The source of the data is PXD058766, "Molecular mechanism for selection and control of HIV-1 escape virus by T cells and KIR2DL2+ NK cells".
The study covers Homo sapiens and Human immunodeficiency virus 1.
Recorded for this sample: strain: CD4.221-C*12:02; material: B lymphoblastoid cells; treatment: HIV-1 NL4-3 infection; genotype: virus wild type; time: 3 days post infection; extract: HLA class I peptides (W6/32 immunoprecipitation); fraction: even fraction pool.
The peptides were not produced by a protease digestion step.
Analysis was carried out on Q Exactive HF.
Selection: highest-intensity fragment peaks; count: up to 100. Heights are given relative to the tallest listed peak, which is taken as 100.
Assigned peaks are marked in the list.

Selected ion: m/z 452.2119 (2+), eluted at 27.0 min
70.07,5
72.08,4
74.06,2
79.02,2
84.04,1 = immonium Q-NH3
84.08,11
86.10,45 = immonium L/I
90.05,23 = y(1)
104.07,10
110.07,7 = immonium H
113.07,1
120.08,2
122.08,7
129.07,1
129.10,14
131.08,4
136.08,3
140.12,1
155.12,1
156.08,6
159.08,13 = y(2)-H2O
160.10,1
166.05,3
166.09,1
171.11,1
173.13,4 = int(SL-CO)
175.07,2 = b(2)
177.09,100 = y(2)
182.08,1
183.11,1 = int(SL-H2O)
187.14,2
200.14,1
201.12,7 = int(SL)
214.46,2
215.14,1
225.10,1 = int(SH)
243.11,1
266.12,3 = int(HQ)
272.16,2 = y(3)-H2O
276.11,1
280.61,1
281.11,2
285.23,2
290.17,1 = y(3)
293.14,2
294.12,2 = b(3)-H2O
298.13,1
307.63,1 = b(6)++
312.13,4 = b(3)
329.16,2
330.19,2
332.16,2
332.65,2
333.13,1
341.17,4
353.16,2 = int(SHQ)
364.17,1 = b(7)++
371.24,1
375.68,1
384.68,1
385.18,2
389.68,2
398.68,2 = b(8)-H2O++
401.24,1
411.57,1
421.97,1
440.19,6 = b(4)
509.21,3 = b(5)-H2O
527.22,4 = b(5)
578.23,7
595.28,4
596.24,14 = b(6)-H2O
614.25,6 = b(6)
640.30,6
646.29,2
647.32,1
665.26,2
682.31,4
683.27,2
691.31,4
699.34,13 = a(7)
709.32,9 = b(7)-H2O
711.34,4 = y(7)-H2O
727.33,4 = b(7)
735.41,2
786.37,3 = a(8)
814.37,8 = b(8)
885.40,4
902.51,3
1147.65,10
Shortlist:
* SSHQSSLSA | 0.99
Monoisotopic mass: 902.4094 Da
Mass error: -0.1 ppm
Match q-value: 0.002
Source protein: Ubiquitin-associated protein 2 (UBAP2, Q5T6F2)
Organism: Homo sapiens
Precursor neutral mass: 902.409 Da